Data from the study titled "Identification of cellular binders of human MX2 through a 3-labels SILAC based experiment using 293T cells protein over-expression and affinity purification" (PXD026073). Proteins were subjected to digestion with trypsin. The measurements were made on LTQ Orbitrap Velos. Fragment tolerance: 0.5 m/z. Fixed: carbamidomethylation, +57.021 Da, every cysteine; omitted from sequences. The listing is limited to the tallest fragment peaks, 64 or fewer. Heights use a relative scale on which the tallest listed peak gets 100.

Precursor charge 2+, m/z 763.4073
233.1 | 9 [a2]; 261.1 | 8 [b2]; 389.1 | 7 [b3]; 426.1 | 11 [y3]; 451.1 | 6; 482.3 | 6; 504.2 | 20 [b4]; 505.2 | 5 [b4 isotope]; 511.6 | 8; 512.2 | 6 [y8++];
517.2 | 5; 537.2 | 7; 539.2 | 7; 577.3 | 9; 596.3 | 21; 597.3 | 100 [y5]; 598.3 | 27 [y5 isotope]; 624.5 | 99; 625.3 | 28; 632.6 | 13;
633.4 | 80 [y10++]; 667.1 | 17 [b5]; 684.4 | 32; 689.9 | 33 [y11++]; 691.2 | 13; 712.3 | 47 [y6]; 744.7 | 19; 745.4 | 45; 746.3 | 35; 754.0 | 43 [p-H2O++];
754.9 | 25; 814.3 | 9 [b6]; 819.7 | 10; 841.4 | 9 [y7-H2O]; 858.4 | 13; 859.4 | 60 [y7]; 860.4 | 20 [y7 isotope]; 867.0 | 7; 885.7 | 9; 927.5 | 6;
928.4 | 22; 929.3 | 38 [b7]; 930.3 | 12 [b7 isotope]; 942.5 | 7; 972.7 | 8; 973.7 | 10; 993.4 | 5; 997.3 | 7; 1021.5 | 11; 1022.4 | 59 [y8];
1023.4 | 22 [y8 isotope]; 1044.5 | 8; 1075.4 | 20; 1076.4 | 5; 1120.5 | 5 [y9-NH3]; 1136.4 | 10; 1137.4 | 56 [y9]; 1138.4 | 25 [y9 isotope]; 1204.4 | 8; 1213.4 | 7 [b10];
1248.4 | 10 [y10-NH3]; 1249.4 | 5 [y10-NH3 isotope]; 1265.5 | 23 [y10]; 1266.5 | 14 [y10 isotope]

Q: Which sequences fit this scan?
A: FLQDYFDGNLK[+4.0251]R[+6.0201]
Conf.: 99%

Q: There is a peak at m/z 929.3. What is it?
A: m/z 929.3 is identified as b7, representing the first 7 residues (FLQDYFD), charge 1+.